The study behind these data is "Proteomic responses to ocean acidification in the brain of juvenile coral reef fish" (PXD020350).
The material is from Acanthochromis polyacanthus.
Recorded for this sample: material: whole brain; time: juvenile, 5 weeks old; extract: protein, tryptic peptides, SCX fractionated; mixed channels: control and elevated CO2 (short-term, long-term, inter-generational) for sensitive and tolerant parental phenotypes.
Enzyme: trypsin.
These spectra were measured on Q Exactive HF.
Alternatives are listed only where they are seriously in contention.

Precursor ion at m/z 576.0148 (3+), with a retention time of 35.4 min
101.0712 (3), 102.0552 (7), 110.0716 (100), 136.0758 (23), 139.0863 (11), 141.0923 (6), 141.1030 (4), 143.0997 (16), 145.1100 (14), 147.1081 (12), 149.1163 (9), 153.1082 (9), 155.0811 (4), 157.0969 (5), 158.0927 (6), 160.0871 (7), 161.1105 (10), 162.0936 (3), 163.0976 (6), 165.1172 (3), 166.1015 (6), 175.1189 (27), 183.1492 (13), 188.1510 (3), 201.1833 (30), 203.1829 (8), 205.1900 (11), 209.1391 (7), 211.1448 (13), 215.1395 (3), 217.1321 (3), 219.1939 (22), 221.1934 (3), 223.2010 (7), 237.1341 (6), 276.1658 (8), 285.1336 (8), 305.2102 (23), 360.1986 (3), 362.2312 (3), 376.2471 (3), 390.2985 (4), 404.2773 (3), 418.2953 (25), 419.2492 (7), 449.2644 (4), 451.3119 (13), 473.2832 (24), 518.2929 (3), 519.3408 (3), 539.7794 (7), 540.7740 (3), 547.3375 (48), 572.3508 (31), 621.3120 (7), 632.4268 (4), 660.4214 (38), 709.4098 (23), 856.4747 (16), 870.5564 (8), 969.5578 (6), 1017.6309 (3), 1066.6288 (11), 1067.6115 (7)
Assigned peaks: y1 +R 175.1189, y3 +NA 360.1986, y4 +L 473.2832, y5 +V 572.3508, y6 +H 709.4098, y7 +F 856.4747, y8 +L 969.5578, y9 +P 1066.6288, b1 +[iTRAQ8plex]-I 418.2953, b2 +E 547.3375, b3 +I 660.4214, b5 +PL 870.5564, b6 +F 1017.6309, y1-NH3 158.0927, a1 390.2985, a2 519.3408, a3 632.4268, internal IP-CO 183.1492, internal HV-CO 209.1391, internal IP 211.1448, internal HV 237.1341, internal FH 285.1336, immonium E 102.0552, immonium H 110.0716, whole tag 305.2102
Interpretation: [iTRAQ8plex]-IEIPLFHVLNAR
Estimated confidence: 0.99
Other candidates: none
Modifications: an iTRAQ 8-plex tag on the N-terminus
Calculated mass: 1725.0244 Da
Bond coverage: 10 of 11
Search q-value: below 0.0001
Neutral mass: 1725.023 Da
Residues whose order the peaks leave open: N10-A11